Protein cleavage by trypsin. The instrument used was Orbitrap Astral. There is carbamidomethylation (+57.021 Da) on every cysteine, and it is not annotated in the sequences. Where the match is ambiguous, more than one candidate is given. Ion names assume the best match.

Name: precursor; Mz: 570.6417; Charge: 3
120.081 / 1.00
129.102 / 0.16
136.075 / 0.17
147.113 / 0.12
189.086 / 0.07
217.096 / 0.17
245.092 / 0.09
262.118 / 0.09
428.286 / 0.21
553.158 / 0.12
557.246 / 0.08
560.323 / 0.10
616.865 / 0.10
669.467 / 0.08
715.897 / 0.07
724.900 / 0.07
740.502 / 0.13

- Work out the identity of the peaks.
  y1+: 147.11
y4+: 428.29
y6+: 669.47
y7+: 740.50
y10++: 560.32
y11++: 616.87
y13++: 724.90
b2+: 262.12
y1-H2O+: 129.10
y13-H2O++: 715.90
b2-NH3+: 245.09
imm F: 120.08
imm Y: 136.08

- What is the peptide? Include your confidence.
  FNDTLDTYALKPLAK
Match probability: 0.99
Other contenders: none

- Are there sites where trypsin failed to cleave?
  None were missed.

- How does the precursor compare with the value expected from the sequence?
  The expected m/z is 570.6418, making the error -0.2 ppm.